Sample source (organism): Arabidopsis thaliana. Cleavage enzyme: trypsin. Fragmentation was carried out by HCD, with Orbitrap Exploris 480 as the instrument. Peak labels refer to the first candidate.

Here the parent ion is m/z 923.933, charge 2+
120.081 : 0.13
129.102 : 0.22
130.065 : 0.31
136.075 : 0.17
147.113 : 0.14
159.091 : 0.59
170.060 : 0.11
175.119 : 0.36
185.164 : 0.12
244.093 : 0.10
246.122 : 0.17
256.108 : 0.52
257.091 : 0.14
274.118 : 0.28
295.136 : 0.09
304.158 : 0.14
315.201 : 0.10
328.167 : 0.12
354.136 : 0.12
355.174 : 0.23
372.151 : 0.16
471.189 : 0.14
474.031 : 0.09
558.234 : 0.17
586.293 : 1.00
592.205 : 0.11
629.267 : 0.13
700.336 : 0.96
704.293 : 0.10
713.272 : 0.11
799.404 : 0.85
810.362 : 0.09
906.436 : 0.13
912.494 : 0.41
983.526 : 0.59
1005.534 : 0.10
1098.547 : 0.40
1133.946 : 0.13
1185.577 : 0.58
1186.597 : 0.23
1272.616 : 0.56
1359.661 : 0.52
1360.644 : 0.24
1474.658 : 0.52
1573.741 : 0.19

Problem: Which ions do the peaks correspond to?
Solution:
W immonium	159.09
y1	175.12
int(NE)	244.09
a2	246.12
b2-H2O	256.11
b2	274.12
y2	304.16
b3-H2O	355.17
y5	586.29
y6	700.34
y7	799.40
y8	912.49
y9	983.53
y10	1098.55
y11	1185.58
y12	1272.62
y13	1359.66
y14	1474.66
y15	1573.74

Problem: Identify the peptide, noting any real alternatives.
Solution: WSVDSSSDAIVNPANER 99%

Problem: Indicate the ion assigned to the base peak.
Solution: m/z 586.293, ion y5, the last 5 residues (PANER), charge 1+.

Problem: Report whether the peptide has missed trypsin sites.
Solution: It has none.

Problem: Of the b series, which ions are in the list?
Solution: b2.

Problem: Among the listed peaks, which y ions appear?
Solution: y1, y2, y5, y6, y7, y8, y9, y10, y11, y12, y13, y14 and y15.